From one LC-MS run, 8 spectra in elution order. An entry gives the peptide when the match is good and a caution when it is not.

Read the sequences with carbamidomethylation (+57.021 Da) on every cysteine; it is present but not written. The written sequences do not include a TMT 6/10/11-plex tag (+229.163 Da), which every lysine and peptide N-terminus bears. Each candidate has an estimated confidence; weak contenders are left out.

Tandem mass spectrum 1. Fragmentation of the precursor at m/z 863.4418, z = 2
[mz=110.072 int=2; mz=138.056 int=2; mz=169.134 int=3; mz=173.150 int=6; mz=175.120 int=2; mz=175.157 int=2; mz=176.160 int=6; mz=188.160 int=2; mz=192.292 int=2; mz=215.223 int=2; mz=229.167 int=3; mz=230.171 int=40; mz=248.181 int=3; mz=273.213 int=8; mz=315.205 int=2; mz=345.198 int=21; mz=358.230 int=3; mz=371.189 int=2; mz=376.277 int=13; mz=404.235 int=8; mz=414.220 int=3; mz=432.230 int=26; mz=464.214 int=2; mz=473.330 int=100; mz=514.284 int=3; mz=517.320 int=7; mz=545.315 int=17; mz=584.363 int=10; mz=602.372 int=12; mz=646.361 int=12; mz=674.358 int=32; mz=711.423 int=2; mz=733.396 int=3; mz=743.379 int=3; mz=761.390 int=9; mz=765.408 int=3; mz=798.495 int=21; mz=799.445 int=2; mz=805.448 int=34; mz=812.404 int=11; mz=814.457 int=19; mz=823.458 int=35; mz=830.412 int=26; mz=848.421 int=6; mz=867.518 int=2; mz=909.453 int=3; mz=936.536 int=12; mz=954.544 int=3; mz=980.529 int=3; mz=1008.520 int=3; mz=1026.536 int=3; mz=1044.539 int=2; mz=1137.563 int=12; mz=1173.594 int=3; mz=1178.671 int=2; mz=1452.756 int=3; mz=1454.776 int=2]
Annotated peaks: 376.277 y1; 473.330 y2; 602.372 y3; 798.495 y5; 345.198 b1; 432.230 b2; 545.315 b3; 674.358 b4; 761.390 b5; 584.363 y3-H2O; 867.518 y6-H3PO4; 954.544 y7-H3PO4; 414.220 b2-H2O; 743.379 b5-H2O; 830.412 b6-H3PO4; 1026.536 b8-H3PO4; 404.235 a2; 517.320 a3; 646.361 a4; 733.396 a5; 814.457 precursor-H3PO4 2+; 230.171 whole tag
Top hit: DSLESS[+79.9663]PVEPK
P(correct): 0.99

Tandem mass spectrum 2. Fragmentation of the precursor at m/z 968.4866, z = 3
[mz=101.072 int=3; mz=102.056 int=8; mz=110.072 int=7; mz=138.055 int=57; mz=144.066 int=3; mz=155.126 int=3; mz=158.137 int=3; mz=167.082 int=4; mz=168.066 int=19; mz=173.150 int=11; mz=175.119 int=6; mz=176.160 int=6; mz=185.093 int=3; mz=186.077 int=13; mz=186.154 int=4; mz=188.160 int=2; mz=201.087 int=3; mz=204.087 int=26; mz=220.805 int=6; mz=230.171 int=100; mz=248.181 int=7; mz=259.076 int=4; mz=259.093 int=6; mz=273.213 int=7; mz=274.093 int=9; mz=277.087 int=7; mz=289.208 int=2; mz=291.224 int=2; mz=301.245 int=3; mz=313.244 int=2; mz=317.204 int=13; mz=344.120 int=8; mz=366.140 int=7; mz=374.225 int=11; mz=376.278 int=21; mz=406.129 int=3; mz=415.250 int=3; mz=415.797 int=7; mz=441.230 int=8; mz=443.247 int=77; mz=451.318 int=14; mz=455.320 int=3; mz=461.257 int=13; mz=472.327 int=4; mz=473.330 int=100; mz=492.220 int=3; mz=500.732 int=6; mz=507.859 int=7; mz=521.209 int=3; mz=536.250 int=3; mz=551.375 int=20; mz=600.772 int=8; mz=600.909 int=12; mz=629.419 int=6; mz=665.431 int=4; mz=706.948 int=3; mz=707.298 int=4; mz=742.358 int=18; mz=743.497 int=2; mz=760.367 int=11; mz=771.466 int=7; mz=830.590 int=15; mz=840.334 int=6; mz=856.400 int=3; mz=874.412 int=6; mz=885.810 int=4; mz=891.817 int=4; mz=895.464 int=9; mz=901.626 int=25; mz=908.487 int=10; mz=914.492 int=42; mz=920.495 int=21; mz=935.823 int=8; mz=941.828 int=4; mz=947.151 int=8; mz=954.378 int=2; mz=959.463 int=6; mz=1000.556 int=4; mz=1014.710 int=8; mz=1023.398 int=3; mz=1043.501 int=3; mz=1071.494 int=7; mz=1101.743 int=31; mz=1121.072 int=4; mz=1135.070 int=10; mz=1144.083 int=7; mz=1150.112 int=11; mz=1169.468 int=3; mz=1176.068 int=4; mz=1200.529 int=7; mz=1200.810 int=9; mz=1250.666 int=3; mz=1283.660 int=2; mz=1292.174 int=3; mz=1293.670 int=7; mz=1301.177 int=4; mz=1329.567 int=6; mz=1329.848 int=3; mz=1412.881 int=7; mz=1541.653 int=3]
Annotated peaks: 376.278 y1; 473.330 y2; 830.590 y3; 415.797 y3 2+; 901.626 y4; 451.318 y4 2+; 1014.710 y5; 507.859 y5 2+; 1101.743 y6; 551.375 y6 2+; 1200.810 y7; 600.909 y7 2+; 1329.848 y8; 665.431 y8 2+; 317.204 b1; 374.225 b2; 461.257 b3; 840.334 b6; 954.378 b7; 1169.468 b10; 455.320 y2-H2O; 443.247 b3-H2O; 707.298 b5-H2O; 742.358 b6-H3PO4; 856.400 b7-H3PO4; 1023.398 b8-H2O; 1071.494 b10-H3PO4; 1200.529 b11-H3PO4; 289.208 a1; 935.823 precursor-H3PO4 3+; 947.151 precursor-CH4SO 3+; 167.082 internal SP-H2O; 185.093 internal SP; 201.087 internal AE; 259.076 internal EM[+15.9949]-H2O; 259.093 internal EE; 277.087 internal EM[+15.9949]; 406.129 internal EEM[+15.9949]; 629.419 internal SLAK; 102.056 E immonium; 230.171 whole tag
Top hit: SGSPS[+79.9663]DNSGAEEM[+15.9949]EVSLAKPK
P(correct): 0.50
Other contenders: SGS[+79.9663]PSDNSGAEEM[+15.9949]EVSLAKPK [0.45]; SGSPSDNS[+79.9663]GAEEM[+15.9949]EVSLAKPK [0.05]
Too few site-determining ions to place the modification firmly.

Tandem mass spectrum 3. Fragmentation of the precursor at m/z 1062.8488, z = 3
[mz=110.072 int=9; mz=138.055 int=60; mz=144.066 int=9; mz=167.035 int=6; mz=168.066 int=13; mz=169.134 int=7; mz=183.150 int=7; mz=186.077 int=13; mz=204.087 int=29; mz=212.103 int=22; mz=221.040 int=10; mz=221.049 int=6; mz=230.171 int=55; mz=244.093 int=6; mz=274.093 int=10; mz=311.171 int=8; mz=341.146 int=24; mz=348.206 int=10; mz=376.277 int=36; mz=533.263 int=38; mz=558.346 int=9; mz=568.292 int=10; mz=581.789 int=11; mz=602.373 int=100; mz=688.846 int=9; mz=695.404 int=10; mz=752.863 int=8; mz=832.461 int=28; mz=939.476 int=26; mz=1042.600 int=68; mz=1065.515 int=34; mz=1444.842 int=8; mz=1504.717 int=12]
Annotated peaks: 376.277 y1; 602.373 y3; 832.461 y5; 1042.600 y7; 558.346 b3; 695.404 b4; 348.206 b4 2+; 939.476 b6; 1065.515 b8-H3PO4; 533.263 b8-H3PO4 2+; 581.789 b9-H3PO4 2+; 1504.717 b12-H3PO4; 752.863 b12-H3PO4 2+; 212.103 internal PN; 244.093 internal NE; 311.171 internal PVN; 341.146 internal NEP; 110.072 H immonium; 230.171 whole tag
Top hit: ITNHEDGS[+79.9663]PVNEPNETTPLTEPEK
P(correct): 0.90

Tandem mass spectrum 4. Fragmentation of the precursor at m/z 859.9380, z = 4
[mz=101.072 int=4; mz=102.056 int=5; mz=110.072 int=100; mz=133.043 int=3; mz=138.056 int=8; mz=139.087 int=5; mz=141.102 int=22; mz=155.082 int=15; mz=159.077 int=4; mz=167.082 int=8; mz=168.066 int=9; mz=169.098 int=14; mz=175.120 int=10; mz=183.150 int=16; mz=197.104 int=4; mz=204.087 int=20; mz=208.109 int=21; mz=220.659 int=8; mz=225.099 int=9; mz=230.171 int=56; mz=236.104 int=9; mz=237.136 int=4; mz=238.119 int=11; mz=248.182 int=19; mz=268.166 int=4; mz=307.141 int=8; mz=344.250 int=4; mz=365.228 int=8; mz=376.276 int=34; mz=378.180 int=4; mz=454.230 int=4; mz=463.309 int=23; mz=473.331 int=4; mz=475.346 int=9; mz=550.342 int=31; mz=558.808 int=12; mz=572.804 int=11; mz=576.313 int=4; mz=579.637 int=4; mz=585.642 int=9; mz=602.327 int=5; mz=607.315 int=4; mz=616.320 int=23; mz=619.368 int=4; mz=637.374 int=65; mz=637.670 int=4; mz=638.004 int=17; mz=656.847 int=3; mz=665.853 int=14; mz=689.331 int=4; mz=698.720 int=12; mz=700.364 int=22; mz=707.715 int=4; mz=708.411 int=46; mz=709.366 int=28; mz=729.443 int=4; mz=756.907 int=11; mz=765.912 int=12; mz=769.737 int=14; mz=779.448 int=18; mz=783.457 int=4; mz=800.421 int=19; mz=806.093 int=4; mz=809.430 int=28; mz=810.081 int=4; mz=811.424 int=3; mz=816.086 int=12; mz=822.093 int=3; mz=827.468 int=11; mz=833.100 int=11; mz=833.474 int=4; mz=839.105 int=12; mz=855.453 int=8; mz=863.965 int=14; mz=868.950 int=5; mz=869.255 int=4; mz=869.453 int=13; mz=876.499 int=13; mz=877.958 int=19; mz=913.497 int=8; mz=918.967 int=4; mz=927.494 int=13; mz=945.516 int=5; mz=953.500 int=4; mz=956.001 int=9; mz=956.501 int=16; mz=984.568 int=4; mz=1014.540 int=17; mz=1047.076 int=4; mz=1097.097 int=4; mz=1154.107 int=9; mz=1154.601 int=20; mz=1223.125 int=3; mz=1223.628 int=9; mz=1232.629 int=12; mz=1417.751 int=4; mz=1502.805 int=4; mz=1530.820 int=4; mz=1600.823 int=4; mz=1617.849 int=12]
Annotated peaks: 376.276 y1; 463.309 y2; 550.342 y3; 637.374 y4; 708.411 y5; 779.448 y6; 876.499 y7; 729.443 b4; 365.228 b4 2+; 984.568 b7; 572.804 b8 2+; 616.320 b9 2+; 665.853 b10 2+; 709.366 b11 2+; 1530.820 b12; 765.912 b12 2+; 1617.849 b13; 809.430 b13 2+; 877.958 b14 2+; 585.642 b14 3+; 927.494 b15 2+; 956.001 b16 2+; 637.670 b16 3+; 707.715 b18 3+; 1154.107 b20 2+; 769.737 b20 3+; 619.368 y4-H2O; 945.516 y8-H3PO4; 783.457 b5-NH3; 607.315 b9-H2O 2+; 656.847 b10-H2O 2+; 700.364 b11-H2O 2+; 756.907 b12-H2O 2+; 1600.823 b13-NH3; 800.421 b13-H2O 2+; 868.950 b14-H2O 2+; 869.453 b14-NH3 2+; 141.102 internal AP-CO; 155.082 internal GP; 159.077 internal AS; 169.098 internal AP; 197.104 internal SH-CO; 225.099 internal SH; 237.136 internal HV; 268.166 internal GPI; 102.056 E immonium; 110.072 H immonium; 133.043 C(cam) immonium; 230.171 whole tag; 956.501 b16 2+ isotope; 1154.601 b20 2+ isotope
Top hit: RLTEAPSCSVSISHVGPIADSS[+79.9663]PAASSSK
P(correct): 0.90
Other contenders: RLTEAPSCSVSISHVGPIADS[+79.9663]SPAASSSK [0.10]
Too few site-determining ions to place the modification firmly.

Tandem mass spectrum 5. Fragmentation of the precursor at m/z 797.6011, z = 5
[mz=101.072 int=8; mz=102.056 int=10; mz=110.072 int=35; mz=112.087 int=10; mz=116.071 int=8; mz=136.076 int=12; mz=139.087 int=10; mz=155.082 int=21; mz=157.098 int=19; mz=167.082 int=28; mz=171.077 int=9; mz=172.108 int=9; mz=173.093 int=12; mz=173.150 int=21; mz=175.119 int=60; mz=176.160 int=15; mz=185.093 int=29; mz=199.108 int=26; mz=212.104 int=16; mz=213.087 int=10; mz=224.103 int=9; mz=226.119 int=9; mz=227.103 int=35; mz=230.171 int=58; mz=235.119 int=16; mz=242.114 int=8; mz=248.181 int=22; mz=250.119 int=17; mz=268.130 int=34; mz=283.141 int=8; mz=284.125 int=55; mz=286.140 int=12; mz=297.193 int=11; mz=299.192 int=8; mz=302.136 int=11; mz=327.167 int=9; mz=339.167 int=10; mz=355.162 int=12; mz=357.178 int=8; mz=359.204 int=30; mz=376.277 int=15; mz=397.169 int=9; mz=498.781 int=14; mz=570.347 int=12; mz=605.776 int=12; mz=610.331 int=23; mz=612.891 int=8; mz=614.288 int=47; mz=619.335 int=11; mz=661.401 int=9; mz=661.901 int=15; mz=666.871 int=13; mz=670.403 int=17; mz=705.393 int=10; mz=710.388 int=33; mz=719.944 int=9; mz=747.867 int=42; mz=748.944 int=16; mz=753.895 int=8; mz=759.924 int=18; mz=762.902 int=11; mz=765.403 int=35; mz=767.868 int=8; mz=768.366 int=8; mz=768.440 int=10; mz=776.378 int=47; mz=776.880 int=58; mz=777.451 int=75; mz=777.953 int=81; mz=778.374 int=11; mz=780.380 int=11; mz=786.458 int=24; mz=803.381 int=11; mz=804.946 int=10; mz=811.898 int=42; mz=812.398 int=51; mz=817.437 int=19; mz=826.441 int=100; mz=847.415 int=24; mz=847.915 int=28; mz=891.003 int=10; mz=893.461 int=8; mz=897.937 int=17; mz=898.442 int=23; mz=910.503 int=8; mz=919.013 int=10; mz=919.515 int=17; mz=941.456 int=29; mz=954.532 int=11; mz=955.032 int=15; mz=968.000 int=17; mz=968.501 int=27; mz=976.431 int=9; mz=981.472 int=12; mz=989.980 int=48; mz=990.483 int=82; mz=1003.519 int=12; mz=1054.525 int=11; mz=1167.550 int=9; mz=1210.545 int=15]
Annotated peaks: 175.119 y1; 614.288 y11 2+; 747.867 y14 2+; 776.378 y15 2+; 811.898 y16 2+; 847.415 y17 2+; 897.937 y18 2+; 941.456 y19 2+; 989.980 y20 2+; 778.374 y24 3+; 397.169 b1; 498.781 b4 2+; 619.335 b7 2+; 826.441 b11 2+; 968.000 b14 2+; 1003.519 b15 2+; 976.431 y9-NH3; 1210.545 y11-NH3; 605.776 y11-NH3 2+; 767.868 y15-NH3 2+; 803.381 y16-NH3 2+; 981.472 y20-NH3 2+; 570.347 b7-H3PO4 2+; 610.331 b7-H2O 2+; 666.871 b8-H2O 2+; 670.403 b9-H3PO4 2+; 710.388 b9-H2O 2+; 719.944 b10-H3PO4 2+; 759.924 b10-H2O 2+; 777.451 b11-H3PO4 2+; 817.437 b11-H2O 2+; 919.013 b14-H3PO4 2+; 954.532 b15-H3PO4 2+; 155.082 internal GP; 157.098 internal PS-CO; 167.082 internal PS-H2O; 173.093 internal TA; 185.093 internal PS; 199.108 internal PE-CO; 212.104 internal GPG; 213.087 internal DP; 224.103 internal GPS-H2O; 226.119 internal GAP; 227.103 internal PE; 235.119 internal PH; 242.114 internal GPS; 268.130 internal PST-H2O; 283.141 internal AGPG; 284.125 internal PEG; 286.140 internal PST; 302.136 internal SVD; 355.162 internal PEGA; 357.178 internal APST; 102.056 E immonium; 110.072 H immonium; 112.087 R-NH3 immonium; 230.171 whole tag; 768.366 y15-NH3 2+ isotope; 776.880 y15 2+ isotope; 777.953 b11-H3PO4 2+ isotope; 812.398 y16 2+ isotope; 847.915 y17 2+ isotope; 898.442 y18 2+ isotope; 919.515 b14-H3PO4 2+ isotope; 955.032 b15-H3PO4 2+ isotope; 968.501 b14 2+ isotope; 990.483 y20 2+ isotope
Top hit: S[+79.9663]LEKGPSLSVDPEGAPSTAAGPGLPHGEGSTACRR
P(correct): 0.90

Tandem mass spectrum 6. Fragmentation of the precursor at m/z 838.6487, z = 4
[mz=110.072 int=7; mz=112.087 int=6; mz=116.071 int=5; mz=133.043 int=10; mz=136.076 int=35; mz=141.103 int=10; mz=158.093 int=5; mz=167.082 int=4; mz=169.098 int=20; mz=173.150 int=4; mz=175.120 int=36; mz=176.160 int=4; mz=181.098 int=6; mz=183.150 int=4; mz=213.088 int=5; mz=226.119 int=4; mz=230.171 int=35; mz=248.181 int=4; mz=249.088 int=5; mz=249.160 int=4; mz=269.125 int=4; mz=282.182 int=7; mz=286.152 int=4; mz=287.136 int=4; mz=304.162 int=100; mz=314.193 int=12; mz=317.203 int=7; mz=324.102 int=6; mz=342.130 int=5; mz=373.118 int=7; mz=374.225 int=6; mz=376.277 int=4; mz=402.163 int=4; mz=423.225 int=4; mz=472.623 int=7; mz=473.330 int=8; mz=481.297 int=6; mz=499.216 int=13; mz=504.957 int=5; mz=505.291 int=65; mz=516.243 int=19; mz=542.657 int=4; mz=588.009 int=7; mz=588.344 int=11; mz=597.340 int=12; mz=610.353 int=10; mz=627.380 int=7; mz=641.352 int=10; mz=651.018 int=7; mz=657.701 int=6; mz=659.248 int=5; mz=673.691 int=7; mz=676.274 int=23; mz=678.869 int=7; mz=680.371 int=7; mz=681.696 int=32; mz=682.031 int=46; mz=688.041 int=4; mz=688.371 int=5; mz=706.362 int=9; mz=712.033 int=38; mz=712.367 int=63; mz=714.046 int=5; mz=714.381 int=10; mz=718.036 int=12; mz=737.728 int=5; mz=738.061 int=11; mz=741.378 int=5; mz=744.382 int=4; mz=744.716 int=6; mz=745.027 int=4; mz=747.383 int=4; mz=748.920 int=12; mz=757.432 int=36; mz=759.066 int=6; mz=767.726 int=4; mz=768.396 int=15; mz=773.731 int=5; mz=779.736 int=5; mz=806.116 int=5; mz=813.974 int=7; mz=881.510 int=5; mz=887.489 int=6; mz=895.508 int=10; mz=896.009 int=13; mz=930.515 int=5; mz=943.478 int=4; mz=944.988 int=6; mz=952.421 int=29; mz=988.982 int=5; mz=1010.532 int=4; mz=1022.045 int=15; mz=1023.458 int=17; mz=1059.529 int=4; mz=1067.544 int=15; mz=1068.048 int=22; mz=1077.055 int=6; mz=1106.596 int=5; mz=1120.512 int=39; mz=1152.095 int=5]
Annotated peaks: 175.120 y1; 304.162 y2; 516.243 y4; 676.274 y5; 952.421 y7; 1023.458 y8; 1120.512 y9; 317.203 b1; 374.225 b2; 627.380 b4; 314.193 b4 2+; 757.432 b10 2+; 505.291 b10 3+; 813.974 b11 2+; 895.508 b12 2+; 597.340 b12 3+; 158.093 y1-NH3; 286.152 y2-H2O; 287.136 y2-NH3; 402.163 y3-NH3; 499.216 y4-NH3; 659.248 y5-NH3; 610.353 b4-NH3; 748.920 b10-NH3 2+; 1067.544 b15-H3PO4 2+; 141.103 internal PA-CO; 169.098 internal PA; 213.088 internal DP; 282.182 internal PAL; 324.102 internal YC; 342.130 internal PDE; 373.118 internal CPD; 887.489 internal PPYKGD; 112.087 R-NH3 immonium; 133.043 C(cam) immonium; 136.076 Y immonium; 230.171 whole tag; 896.009 b12 2+ isotope; 1068.048 b15-H3PO4 2+ isotope
Top hit: SGPRPPYKGDIYCS[+79.9663]DPALYCPDER
P(correct): 0.95

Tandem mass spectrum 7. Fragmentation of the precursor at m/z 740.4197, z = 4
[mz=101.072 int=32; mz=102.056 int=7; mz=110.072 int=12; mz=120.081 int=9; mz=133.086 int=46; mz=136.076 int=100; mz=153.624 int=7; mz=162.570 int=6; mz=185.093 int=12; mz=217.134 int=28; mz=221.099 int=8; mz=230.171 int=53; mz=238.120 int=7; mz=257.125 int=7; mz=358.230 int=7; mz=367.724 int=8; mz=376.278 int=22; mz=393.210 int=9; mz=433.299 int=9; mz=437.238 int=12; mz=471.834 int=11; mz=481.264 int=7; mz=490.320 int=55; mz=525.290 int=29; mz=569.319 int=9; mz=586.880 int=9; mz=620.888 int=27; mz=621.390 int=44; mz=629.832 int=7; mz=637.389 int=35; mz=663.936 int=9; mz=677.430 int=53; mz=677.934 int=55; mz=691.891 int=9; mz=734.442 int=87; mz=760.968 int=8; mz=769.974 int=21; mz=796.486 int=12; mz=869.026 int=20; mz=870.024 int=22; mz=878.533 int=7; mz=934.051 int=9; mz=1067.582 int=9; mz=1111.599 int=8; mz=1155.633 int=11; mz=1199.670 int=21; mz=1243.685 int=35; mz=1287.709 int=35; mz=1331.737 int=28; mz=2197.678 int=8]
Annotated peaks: 376.278 y1; 433.299 y2; 490.320 y3; 637.389 y4; 734.442 y5; 367.724 y5 2+; 358.230 b1; 620.888 b7-H3PO4 2+; 677.430 b8-H3PO4 2+; 869.026 b12-H3PO4 2+; 101.072 Q immonium; 102.056 E immonium; 120.081 F immonium; 136.076 Y immonium; 230.171 whole tag; 677.934 b8-H3PO4 2+ isotope
Top hit: QLLKTES[+79.9663]LPSAQQYVPFGGK
P(correct): 0.45
Other contenders: QLLKT[+79.9663]ESLPSAQQYVPFGGK [0.45]
Too few site-determining ions to place the modification firmly.

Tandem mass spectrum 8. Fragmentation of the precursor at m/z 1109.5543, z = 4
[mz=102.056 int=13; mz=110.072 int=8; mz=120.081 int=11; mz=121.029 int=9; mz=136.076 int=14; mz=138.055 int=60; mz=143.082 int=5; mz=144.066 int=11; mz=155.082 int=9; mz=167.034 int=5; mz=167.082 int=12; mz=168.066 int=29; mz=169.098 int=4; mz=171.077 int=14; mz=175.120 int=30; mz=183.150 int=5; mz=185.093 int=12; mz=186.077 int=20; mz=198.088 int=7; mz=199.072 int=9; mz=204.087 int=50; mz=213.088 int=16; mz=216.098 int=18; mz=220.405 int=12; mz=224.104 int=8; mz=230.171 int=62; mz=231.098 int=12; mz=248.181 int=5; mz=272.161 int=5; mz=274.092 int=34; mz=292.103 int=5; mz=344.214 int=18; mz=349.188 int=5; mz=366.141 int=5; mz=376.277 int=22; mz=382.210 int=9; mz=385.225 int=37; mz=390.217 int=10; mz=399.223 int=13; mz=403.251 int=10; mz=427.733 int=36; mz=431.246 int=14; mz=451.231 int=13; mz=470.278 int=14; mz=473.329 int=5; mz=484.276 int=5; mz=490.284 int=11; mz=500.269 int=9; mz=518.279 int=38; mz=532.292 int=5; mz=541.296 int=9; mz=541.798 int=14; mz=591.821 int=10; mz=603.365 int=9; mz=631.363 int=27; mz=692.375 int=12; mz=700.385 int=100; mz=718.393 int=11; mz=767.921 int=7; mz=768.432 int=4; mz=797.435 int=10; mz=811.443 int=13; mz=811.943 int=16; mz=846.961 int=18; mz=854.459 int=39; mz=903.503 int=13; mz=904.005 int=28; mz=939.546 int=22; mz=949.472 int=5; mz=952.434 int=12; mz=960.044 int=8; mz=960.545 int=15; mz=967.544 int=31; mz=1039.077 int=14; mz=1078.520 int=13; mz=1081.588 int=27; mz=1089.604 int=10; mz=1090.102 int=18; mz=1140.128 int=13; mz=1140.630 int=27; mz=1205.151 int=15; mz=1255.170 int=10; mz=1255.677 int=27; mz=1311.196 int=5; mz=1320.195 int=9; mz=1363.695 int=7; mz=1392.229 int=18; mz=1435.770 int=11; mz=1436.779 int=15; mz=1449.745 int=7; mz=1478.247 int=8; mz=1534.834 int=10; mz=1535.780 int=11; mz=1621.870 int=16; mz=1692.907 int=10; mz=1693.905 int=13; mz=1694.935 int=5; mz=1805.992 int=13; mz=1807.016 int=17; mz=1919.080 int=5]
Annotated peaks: 175.120 y1; 451.231 y3; 692.375 y5; 949.472 y7; 1078.520 y8; 1435.770 y9; 718.393 y9 2+; 1534.834 y10; 767.921 y10 2+; 1621.870 y11; 811.443 y11 2+; 541.296 y11 3+; 1692.907 y12; 846.961 y12 2+; 1805.992 y13; 903.503 y13 2+; 1919.080 y14; 960.044 y14 2+; 1039.077 y16 2+; 1089.604 y17 2+; 1140.128 y18 2+; 1255.170 y20 2+; 344.214 b1; 431.246 b2; 518.279 b3; 631.363 b4; 952.434 b7; 500.269 b3-H2O; 700.385 b5-H3PO4; 797.435 b6-H3PO4; 854.459 b7-H3PO4; 967.544 b8-H3PO4; 1081.588 b9-H3PO4; 403.251 a2; 490.284 a3; 603.365 a4; 272.161 internal SAI; 382.210 internal PGLN; 102.056 E immonium; 120.081 F immonium; 230.171 whole tag; 811.943 y11 2+ isotope; 960.545 y14 2+ isotope; 1090.102 y17 2+ isotope; 1140.630 y18 2+ isotope; 1255.677 y20 2+ isotope; 1436.779 y9 isotope; 1693.905 y12 isotope
Top hit: NSSLS[+79.9663]PGLNTSNGDGSETETTSAILASVKEQELQFER
P(correct): 0.99

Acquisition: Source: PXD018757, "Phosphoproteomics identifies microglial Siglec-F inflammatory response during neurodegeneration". Material from Mus musculus was analysed. Sample details: method: TMT labelled, phosphopeptide enrichment, LC-MS/MS. Enzymatic digestion was performed using trypsin. Precursors were fragmented using HCD.